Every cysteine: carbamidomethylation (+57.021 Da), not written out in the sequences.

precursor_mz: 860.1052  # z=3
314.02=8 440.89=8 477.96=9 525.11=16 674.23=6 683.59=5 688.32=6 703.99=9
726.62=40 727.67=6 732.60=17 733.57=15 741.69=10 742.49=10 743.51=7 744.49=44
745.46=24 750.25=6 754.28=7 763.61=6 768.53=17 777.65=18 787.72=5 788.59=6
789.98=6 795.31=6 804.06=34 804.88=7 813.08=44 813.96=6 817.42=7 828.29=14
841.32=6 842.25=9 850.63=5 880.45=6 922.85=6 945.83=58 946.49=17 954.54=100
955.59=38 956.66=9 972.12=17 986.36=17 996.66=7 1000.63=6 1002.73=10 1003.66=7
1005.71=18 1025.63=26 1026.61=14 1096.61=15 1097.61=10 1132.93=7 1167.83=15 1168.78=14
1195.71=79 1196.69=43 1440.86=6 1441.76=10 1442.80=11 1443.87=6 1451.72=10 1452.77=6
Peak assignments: 742.49 = y7+, 954.54 = y9+, 477.96 = y9++, 1025.63 = y10+, 1096.61 = y11+, 1167.83 = y12+, 789.98 = y17++, 1000.63 = b10+, 741.69 = b16++, 777.65 = b17++, 813.08 = b18++, 1132.93 = b24++, 768.53 = b17-H2O++, 804.06 = b18-H2O++, 955.59 = y9+ 13C, 1026.61 = y10+ 13C
Best candidate: TKVAAETVAEGGPEAAAAPDGELQAPK
Confidence in the match: 90%
Next best: -
Mods: none; Chemical formula: C110H180N30O41; Theoretical neutral mass: 2577.2922 Da; Explained intensity: 36%; Protein match: Uncharacterized protein (CHLRE_12g515700v5, A0A2K3D3S9); Taxon: Chlamydomonas reinhardtii; Residues whose order the peaks leave open: T1-E10, G11-A15, P19-D20, G21-Q24, A25-K27

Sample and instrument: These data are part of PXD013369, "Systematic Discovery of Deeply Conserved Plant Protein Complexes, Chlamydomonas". Organism of origin: Chlamydomonas reinhardtii. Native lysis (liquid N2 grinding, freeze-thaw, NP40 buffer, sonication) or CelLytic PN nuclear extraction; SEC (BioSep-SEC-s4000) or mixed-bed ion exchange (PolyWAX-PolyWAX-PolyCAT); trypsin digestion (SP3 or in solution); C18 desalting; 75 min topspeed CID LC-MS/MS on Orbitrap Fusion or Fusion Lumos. Recorded for this sample: run type: fraction series; strain: UTEX 2337 (cell wall-less); material: whole cells; extract: nuclear extract (CelLytic PN kit); method: size exclusion fractionation (BioSep-SEC-s4000), Orbitrap Fusion; fraction: 27. The protease here was trypsin. Fragments were measured at unit resolution, so match them within 0.5 m/z.